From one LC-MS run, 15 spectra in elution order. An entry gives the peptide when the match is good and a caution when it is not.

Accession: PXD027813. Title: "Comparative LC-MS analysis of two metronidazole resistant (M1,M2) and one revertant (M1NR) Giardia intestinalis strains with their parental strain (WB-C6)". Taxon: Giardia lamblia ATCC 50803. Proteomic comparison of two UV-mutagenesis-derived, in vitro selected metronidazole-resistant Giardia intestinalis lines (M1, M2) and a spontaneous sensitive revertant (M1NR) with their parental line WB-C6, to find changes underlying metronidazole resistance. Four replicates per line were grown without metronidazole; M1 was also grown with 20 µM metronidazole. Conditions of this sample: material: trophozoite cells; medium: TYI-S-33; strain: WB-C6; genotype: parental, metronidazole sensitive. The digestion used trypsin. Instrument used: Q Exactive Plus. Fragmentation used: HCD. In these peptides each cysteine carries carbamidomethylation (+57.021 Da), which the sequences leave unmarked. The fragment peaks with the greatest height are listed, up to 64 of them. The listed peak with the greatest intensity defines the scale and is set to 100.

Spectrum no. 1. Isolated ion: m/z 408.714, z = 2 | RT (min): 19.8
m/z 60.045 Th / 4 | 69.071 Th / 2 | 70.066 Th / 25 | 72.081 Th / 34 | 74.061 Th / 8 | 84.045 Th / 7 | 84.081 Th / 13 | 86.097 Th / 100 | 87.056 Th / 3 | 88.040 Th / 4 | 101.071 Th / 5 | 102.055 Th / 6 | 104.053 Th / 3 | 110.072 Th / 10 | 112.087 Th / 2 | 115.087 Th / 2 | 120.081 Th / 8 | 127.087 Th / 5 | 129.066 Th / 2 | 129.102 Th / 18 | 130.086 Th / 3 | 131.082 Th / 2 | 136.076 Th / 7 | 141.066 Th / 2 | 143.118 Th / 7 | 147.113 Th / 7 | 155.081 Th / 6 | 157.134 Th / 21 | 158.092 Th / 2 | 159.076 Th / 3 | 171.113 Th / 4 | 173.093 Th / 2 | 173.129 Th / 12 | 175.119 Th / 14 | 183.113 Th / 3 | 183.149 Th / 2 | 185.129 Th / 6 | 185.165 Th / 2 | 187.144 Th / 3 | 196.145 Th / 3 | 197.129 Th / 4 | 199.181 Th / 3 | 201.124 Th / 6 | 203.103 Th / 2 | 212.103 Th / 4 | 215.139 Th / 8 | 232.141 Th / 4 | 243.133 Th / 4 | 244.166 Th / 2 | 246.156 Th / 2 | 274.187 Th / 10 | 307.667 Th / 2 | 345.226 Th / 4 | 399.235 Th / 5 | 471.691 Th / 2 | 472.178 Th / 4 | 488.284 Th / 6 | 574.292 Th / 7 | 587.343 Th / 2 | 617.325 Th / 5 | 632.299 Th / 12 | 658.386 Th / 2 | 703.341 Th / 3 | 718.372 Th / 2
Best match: LENDIGR
Reliability: low
Other candidates: n/a
Fragment assignments: 86.097: immonium L/I, 175.119: y1, 215.139: a2, 84.045: immonium E-H2O, 574.292: y5, 102.055: immonium E, 345.226: y3, 88.040: immonium D, 243.133: b2, 232.141: y2, 703.341: y6, 87.056: immonium N, 112.087: immonium R-NH3, 158.092: y1-NH3

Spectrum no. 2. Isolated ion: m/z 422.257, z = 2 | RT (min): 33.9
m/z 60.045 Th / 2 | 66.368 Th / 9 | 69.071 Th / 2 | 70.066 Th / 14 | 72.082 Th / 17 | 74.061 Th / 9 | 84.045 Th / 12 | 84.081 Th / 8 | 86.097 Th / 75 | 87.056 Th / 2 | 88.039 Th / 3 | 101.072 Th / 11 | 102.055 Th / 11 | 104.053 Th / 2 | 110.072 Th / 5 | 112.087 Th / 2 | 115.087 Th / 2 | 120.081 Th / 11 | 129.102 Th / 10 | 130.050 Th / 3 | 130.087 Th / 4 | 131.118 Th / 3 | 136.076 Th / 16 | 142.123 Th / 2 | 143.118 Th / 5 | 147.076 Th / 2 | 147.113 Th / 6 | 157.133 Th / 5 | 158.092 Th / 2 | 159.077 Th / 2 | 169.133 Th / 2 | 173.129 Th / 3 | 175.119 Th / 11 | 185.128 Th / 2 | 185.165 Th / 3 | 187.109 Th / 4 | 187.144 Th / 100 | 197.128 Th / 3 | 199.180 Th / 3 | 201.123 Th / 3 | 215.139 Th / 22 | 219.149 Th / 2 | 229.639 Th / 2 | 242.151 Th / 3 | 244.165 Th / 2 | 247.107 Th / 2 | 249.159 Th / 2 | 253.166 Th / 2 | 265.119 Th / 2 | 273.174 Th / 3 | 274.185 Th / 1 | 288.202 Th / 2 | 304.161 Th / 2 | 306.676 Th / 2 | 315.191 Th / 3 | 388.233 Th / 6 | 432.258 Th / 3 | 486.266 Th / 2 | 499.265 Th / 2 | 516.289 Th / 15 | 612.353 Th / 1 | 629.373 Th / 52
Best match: TILQNVR
Reliability: fairly high
Other candidates: n/a
Residues whose order the peaks leave open: T1-I2
Fragment assignments: 187.144: a2, 86.097: immonium L/I, 629.373: y5, 215.139: b2, 72.082: immonium V, 516.289: y4, 84.045: immonium Q-NH3, 175.119: y1, 101.072: immonium Q, 74.061: a1, 388.233: y3, 242.151: internal LQ, 315.191: y5++, 197.128: b2-H2O, 499.265: y4-NH3, 306.676: y5-NH3++, 158.092: y1-NH3, 112.087: immonium R-NH3, 87.056: immonium N, 274.185: y2

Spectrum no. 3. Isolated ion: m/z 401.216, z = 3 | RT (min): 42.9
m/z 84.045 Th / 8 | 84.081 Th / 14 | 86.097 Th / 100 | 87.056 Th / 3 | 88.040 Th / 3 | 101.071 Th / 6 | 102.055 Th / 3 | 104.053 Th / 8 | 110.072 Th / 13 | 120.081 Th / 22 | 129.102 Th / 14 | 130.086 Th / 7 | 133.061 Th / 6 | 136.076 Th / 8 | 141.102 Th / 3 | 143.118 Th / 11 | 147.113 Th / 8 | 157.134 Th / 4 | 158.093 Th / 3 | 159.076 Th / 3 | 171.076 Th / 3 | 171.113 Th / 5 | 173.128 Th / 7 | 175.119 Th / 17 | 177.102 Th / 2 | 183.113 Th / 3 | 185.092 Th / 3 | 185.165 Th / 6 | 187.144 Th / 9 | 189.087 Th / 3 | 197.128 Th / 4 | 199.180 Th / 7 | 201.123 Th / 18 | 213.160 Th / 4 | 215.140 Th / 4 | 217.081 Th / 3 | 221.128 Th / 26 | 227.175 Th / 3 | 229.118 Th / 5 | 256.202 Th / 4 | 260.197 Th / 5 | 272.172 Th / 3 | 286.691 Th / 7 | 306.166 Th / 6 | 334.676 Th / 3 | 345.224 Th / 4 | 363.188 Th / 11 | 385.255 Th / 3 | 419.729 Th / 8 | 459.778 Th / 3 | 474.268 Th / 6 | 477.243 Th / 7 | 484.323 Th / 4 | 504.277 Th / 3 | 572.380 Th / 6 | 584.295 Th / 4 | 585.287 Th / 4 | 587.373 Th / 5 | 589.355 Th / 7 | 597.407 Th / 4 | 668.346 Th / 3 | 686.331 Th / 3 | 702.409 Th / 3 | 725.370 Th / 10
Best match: TTITVTDEPPK
Reliability: low
Other candidates: n/a
Fragment assignments: 86.097: immonium L/I, 129.102: y1-H2O, 84.081: immonium K-NH3, 84.045: immonium E-H2O, 147.113: y1, 130.086: y1-NH3, 171.113: y3++, 585.287: y5, 102.055: immonium E, 88.040: immonium D, 686.331: y6, 185.092: b2-H2O

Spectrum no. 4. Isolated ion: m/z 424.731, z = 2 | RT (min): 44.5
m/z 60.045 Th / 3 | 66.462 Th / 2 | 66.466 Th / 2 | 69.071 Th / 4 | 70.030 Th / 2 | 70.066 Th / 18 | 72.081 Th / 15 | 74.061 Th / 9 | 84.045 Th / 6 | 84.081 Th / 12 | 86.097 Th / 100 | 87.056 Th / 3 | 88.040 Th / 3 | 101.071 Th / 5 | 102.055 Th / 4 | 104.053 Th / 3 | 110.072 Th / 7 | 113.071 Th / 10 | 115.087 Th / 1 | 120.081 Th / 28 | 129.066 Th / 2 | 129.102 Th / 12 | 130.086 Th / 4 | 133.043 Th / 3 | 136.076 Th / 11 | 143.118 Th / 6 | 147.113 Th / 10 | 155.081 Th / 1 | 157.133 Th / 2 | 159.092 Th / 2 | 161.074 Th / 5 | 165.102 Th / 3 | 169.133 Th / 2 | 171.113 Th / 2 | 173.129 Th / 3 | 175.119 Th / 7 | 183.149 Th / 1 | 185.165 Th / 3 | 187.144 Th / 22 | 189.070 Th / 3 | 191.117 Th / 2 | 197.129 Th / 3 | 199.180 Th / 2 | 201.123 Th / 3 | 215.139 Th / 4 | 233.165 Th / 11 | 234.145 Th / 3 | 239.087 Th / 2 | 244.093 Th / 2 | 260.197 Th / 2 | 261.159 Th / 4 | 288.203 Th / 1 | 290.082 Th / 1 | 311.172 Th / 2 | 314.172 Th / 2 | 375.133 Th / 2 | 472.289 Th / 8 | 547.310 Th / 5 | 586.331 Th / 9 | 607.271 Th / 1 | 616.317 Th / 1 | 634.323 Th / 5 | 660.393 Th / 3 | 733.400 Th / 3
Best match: GMIAELSK
Reliability: low
Other candidates: n/a
Fragment assignments: 86.097: immonium L/I, 129.102: y1-H2O, 84.081: immonium K-NH3, 147.113: y1, 84.045: immonium E-H2O, 161.074: a2, 547.310: y5, 102.055: immonium E, 130.086: y1-NH3, 104.053: immonium M, 60.045: immonium S, 234.145: y2, 660.393: y6, 189.070: b2, 314.172: internal IAE

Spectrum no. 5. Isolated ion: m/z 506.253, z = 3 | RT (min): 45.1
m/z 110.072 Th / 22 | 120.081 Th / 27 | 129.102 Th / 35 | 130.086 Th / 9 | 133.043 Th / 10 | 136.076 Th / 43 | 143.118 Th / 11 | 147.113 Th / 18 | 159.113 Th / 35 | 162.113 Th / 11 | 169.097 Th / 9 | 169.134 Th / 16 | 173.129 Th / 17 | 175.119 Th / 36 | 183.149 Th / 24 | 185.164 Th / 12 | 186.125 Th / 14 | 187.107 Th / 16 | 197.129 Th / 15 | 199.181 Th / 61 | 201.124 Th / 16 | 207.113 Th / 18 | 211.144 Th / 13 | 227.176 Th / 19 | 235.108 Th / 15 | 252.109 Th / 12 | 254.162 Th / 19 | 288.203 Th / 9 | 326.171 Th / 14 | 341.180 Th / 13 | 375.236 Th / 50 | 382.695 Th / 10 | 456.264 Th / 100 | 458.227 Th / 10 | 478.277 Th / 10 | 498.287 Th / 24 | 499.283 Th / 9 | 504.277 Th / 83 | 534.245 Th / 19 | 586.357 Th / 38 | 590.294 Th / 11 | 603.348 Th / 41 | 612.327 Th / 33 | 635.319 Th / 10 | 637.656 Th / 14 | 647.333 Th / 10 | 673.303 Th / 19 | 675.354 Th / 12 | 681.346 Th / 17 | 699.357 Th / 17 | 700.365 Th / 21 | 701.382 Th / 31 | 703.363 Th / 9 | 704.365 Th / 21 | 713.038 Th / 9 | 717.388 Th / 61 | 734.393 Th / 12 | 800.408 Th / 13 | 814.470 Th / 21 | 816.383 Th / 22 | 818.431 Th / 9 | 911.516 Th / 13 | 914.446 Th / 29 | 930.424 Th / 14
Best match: LPIGCASDRGEVDK
Reliability: low
Other candidates: n/a
Fragment assignments: 129.102: y1-H2O, 612.327: b6, 183.149: a2, 147.113: y1, 681.346: b7-H2O, 699.357: b7, 211.144: b2, 133.043: immonium C(cam), 130.086: y1-NH3, 703.363: y6
Further peaks fit a co-eluting peptide: RPPFNSTNVESLR, 3+, precursor 506.27. Ions: 175.119: y1, 254.162: b2, 288.203: y2, 375.236: y3, 498.287: b4, 504.277: y4, 603.348: y5, 717.388: y6, 800.408: b7, 914.446: b8

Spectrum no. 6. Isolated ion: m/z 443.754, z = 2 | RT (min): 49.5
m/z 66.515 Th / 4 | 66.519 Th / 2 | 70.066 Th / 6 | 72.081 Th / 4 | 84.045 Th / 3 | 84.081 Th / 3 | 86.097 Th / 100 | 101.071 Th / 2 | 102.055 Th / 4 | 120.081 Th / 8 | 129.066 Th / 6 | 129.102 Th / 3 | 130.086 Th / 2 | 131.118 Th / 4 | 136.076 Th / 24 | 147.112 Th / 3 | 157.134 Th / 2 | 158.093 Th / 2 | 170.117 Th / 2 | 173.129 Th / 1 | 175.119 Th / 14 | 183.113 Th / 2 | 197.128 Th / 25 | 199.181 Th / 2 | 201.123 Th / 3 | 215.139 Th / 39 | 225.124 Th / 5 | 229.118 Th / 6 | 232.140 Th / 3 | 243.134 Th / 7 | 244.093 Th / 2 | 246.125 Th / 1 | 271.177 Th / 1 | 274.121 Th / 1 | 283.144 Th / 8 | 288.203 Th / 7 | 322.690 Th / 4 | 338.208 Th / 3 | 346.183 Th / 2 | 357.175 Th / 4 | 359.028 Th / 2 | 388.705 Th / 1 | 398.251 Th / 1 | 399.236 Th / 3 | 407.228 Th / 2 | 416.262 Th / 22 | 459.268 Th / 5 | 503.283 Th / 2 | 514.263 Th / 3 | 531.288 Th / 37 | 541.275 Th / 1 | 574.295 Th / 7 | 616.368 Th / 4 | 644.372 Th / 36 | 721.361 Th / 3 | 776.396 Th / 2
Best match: EILDQIR
Reliability: medium
Other candidates: ELLDQLR (very low); EIIDQLR (very low)
Leucine and isoleucine cannot be told apart here.
Fragment assignments (top candidate): 86.097: immonium L/I, 215.139: a2, 531.288: y4, 644.372: y5, 416.262: y3, 175.119: y1, 288.203: y2, 243.134: b2, 229.118: internal LD, 225.124: b2-H2O, 322.690: y5++, 357.175: internal LDQ, 102.055: a1, 399.236: y3-NH3, 201.123: internal LD-CO, 514.263: y4-NH3, 338.208: b3-H2O, 84.045: immonium E-H2O, 244.093: internal DQ, 101.071: immonium Q, 158.093: y1-NH3, 271.177: y2-NH3, 398.251: y3-H2O
Further peaks fit a co-eluting peptide: YFDLGNR, 2+, precursor 442.72. Ions: 346.183: y3, 459.268: y4, 574.295: y5, 721.361: y6

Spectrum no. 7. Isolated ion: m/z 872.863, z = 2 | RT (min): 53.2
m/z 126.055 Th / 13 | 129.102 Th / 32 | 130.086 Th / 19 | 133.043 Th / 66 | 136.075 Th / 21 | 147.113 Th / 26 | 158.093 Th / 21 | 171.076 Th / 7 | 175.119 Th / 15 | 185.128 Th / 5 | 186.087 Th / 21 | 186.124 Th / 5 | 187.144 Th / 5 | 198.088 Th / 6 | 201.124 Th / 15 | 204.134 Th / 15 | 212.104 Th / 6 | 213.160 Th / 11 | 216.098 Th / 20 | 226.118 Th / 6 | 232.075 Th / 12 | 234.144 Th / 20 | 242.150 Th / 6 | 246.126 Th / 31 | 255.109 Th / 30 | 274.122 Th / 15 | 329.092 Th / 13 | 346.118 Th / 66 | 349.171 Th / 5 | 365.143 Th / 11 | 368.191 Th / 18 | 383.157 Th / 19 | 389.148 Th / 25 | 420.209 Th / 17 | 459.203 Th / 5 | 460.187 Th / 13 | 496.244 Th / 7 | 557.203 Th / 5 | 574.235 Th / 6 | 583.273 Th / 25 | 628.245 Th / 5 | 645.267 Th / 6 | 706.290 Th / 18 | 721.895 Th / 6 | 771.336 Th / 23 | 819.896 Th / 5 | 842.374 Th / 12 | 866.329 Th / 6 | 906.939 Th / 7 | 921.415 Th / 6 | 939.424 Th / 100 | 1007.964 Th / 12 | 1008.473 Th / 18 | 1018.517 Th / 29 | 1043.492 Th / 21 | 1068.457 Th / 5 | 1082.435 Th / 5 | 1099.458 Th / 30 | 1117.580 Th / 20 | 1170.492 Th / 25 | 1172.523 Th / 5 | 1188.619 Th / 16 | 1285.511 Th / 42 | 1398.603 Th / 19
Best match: CVSIDTDTVCTECGK
Reliability: medium
Other candidates: n/a
Fragment assignments: 133.043: a1, 1285.511: y11, 129.102: y1-H2O, 147.113: y1, 1170.492: y10, 1398.603: y12, 130.086: y1-NH3, 204.134: y2, 186.124: y2-H2O

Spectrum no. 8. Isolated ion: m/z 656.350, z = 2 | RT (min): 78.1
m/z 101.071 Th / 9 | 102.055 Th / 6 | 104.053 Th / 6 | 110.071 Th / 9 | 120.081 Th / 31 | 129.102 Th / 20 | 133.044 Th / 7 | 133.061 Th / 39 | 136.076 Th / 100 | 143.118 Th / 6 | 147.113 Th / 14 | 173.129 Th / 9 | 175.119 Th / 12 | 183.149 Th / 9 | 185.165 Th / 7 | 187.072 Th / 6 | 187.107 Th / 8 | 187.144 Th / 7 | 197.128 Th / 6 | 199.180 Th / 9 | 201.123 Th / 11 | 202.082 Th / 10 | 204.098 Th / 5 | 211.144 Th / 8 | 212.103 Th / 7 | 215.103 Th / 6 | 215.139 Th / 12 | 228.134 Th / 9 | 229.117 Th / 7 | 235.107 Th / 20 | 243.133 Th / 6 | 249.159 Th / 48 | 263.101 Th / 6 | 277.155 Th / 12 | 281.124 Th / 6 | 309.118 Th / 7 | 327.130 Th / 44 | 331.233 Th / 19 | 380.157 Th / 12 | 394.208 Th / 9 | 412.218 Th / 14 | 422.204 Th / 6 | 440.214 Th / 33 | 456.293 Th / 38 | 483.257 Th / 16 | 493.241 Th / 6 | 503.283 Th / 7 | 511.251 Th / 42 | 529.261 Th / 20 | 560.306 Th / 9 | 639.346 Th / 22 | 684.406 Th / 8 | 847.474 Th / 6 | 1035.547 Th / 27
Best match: YISTYLDPLAR
Reliability: medium
Other candidates: n/a
Fragment assignments: 136.076: immonium Y, 249.159: a2, 456.293: y4, 1035.547: y9, 277.155: b2, 175.119: y1, 684.406: y6, 847.474: y7

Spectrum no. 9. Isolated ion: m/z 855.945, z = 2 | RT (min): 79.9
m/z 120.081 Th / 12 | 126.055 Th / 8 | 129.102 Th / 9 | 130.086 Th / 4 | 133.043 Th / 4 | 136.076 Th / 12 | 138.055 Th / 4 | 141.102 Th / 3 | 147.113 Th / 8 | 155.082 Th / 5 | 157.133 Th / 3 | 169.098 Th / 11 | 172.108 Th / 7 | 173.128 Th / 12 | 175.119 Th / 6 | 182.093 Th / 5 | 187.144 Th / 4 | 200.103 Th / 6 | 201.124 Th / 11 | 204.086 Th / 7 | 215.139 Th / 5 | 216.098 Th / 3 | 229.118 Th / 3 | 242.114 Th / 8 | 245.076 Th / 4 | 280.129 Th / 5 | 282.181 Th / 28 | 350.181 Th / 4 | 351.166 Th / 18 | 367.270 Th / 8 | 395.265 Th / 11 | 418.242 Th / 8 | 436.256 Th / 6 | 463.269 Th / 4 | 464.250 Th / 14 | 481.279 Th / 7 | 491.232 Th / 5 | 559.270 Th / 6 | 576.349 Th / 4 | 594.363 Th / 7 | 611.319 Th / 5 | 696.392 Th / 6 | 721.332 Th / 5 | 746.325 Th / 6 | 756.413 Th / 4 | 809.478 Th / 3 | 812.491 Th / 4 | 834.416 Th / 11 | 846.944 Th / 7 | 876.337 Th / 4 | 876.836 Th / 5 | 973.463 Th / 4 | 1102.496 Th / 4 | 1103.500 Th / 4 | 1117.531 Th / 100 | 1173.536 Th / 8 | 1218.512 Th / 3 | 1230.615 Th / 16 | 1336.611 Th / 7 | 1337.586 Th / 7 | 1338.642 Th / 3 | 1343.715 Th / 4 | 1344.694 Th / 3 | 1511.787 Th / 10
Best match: no peptide assigned

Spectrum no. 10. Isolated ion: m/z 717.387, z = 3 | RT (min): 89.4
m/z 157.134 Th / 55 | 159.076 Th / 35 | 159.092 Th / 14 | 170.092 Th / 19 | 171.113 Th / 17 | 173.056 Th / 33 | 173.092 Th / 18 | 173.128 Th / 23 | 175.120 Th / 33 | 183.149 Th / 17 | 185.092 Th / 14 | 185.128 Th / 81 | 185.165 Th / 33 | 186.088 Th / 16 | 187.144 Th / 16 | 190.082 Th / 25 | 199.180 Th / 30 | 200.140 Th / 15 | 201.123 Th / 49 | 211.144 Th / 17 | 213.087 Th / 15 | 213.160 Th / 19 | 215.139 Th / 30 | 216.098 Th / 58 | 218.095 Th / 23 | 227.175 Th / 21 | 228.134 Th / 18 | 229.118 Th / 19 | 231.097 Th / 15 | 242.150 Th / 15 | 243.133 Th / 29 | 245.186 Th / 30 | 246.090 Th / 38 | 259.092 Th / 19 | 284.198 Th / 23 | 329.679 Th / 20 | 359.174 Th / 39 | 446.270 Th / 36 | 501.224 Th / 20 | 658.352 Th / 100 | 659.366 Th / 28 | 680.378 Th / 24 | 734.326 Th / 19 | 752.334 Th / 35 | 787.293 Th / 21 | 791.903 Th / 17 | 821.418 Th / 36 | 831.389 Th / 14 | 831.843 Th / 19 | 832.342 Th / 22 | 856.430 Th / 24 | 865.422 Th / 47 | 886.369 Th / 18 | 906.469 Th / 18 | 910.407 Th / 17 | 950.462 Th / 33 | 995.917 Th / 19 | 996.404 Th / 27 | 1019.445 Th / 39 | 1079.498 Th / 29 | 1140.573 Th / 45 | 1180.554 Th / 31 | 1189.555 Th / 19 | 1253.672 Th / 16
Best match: IAVLEEELLGFQQPHGELK
Reliability: medium
Other candidates: n/a
Fragment assignments: 185.128: b2, 157.134: a2, 1140.573: y10, 446.270: y4, 680.378: y6, 284.198: b3, 1253.672: y11

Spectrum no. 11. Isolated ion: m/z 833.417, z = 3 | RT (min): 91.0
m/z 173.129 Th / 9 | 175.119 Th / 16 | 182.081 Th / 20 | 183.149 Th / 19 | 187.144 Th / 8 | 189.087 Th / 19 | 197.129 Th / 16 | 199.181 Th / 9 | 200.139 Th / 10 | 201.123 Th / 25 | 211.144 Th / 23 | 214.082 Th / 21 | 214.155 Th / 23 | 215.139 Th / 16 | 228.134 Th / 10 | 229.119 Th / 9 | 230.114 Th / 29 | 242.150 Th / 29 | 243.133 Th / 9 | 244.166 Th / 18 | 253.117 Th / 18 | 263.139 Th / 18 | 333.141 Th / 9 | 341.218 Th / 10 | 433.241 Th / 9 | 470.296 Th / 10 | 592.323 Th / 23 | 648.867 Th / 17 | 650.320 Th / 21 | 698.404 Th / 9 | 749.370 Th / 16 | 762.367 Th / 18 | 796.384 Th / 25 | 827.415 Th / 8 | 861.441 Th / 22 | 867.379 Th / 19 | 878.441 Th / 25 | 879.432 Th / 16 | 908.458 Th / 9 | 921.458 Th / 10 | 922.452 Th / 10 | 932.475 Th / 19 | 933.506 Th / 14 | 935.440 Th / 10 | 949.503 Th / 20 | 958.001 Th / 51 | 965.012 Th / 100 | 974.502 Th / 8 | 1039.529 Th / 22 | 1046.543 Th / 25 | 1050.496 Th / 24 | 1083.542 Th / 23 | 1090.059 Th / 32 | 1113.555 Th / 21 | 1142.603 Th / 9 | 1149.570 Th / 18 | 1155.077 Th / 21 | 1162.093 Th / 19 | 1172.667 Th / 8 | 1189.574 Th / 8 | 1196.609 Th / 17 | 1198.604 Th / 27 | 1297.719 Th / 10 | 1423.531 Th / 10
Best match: none found

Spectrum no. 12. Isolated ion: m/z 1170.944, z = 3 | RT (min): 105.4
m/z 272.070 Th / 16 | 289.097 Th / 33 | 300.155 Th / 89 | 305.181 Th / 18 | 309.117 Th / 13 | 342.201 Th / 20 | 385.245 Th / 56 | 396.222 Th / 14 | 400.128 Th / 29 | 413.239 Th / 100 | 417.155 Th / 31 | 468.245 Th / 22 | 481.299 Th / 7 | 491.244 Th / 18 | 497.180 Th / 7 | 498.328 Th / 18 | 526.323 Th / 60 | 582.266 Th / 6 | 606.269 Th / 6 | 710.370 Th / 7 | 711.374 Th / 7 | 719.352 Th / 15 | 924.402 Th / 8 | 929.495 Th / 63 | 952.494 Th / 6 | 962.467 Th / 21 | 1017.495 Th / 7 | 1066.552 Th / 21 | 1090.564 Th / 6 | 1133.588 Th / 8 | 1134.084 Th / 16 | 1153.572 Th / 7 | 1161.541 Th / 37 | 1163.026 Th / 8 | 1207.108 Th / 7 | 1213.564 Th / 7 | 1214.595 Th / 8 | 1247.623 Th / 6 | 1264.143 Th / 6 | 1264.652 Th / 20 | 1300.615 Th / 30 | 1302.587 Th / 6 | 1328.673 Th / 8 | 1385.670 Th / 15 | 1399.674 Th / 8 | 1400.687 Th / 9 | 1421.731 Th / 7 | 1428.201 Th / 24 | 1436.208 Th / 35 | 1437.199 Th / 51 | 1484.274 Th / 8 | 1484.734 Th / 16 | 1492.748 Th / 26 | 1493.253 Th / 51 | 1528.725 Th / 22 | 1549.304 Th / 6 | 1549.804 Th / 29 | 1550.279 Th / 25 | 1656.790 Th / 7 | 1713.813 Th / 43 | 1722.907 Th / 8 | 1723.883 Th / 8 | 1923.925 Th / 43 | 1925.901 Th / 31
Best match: unidentified
Several fragments fit a peptide of similar m/z: QCQPIGQEVSCTLEELYTGK, 2+, precursor 1170.55. Ions: 289.097: b2, 305.181: y3, 417.155: b3, 468.245: y4, 710.370: y6, 952.494: y8, 1300.615: y11, 1399.674: y12, 1528.725: y13, 1923.925: y17

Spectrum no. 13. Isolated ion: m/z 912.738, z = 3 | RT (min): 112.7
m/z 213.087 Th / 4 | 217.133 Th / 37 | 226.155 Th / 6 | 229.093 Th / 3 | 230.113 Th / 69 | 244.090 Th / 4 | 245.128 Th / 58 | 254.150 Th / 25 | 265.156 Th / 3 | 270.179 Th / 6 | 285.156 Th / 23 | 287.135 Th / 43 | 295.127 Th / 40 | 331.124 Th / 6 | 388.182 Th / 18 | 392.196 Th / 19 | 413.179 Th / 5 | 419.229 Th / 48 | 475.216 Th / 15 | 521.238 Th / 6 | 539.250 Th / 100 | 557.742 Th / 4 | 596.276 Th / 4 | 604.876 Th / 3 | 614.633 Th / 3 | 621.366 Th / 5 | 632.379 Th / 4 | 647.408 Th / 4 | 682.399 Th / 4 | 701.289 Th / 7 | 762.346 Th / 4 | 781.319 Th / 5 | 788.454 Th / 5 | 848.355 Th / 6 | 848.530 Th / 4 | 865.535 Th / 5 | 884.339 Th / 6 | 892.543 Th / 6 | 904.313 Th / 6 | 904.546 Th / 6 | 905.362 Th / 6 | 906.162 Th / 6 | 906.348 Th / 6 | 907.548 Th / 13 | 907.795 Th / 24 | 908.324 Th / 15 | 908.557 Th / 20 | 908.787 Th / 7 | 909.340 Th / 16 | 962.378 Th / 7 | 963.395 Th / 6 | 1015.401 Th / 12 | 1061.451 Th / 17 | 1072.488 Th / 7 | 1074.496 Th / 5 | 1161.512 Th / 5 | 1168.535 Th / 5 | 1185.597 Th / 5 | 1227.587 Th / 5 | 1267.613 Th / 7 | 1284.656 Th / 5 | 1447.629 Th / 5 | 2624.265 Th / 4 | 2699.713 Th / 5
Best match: unassigned

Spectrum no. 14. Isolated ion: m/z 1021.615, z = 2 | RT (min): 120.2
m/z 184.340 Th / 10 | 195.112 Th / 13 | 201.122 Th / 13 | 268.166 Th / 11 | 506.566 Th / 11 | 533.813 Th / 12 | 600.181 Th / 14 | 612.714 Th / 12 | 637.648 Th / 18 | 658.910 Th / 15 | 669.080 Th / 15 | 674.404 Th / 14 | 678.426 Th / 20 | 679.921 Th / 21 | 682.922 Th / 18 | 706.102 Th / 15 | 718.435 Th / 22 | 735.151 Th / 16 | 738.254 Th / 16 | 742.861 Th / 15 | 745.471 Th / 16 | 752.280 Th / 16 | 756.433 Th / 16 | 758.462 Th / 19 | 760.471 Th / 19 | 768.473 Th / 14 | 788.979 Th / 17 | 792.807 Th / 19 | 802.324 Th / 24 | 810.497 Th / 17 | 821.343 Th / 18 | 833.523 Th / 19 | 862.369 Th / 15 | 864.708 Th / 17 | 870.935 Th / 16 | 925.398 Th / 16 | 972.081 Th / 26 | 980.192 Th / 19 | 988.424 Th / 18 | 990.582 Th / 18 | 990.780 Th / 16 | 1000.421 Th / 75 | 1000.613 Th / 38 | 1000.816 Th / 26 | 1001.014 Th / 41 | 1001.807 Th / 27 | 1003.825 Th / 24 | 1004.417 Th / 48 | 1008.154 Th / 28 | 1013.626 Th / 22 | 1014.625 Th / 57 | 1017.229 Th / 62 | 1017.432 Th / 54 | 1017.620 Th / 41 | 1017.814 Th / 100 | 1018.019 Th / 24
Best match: unidentified

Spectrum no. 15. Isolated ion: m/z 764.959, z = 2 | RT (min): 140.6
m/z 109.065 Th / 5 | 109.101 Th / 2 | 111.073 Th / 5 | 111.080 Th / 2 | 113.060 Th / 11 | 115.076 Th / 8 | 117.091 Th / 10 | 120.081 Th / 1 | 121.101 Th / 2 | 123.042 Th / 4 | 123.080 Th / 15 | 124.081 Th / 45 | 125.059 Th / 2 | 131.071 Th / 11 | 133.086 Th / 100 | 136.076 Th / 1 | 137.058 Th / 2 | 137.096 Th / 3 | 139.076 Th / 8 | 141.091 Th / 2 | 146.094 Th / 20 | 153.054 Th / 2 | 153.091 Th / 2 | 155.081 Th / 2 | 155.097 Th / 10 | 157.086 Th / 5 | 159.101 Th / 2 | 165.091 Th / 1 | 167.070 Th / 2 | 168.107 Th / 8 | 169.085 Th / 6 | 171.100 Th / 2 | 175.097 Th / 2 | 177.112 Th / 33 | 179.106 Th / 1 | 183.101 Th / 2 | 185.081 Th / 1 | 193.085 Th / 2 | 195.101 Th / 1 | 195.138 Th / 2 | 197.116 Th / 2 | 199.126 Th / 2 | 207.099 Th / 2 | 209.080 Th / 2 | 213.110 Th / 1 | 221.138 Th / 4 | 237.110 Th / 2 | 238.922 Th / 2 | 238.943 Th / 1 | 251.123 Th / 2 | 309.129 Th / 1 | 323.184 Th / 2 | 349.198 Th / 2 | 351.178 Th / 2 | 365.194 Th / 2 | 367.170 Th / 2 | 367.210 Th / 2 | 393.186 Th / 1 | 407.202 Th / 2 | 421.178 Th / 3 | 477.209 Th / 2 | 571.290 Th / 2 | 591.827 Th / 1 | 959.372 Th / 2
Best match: unassigned